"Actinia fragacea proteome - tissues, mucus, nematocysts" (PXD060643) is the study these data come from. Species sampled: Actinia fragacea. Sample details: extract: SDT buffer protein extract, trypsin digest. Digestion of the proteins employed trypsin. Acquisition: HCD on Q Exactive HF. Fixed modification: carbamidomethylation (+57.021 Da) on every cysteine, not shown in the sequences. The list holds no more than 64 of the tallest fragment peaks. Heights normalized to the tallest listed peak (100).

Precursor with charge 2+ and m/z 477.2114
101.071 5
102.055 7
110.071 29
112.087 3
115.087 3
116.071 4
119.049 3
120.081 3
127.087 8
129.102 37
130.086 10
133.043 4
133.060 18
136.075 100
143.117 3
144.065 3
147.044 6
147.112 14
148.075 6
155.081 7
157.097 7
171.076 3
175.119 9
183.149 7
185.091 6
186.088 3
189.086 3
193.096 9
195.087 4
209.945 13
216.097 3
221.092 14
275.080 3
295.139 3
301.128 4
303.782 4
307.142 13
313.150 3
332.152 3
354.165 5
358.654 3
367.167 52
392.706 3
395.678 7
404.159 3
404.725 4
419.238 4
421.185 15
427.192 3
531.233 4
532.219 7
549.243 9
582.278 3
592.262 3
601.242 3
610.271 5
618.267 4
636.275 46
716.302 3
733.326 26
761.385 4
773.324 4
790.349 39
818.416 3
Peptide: YGPSQNCK
ID confidence: 0.99
Chemical formula: C39H60N12O14S
Theoretical neutral mass: 952.4073 Da
Matched intensity: 73%
Backbone bonds with an ion: 7 of 7
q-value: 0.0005
Source protein: Collagen alpha-1(XII) chain-like isoform X1 (LOC116294037, A0A6P8HM18)
Position in protein: 246-253
Annotated peaks: immonium Q = 101.07 | int(GP-CO) = 127.09 | y1-H2O = 129.10 | y1-NH3 = 130.09 | immonium C(cam) = 133.04 | immonium Y = 136.08 | y1 = 147.11 | int(GP) = 155.08 | int(PS-CO) = 157.10 | int(PS) = 185.09 | a2 = 193.10 | int(SQ) = 216.10 | b2 = 221.09 | int(NC) = 275.08 | int(PSQ-H2O) = 295.14 | y2 = 307.14 | int(PSQ) = 313.15 | y6-NH3^2 = 358.65 | y6^2 = 367.17 | y7^2 = 395.68 | y3-NH3 = 404.16 | y3 = 421.19 | int(PSQN) = 427.19 | y4-H2O = 531.23 | y4-NH3 = 532.22 | y4 = 549.24 | y5-H2O = 618.27 | y5 = 636.28 | y6-NH3 = 716.30 | y6 = 733.33 | y7-NH3 = 773.32 | y7 = 790.35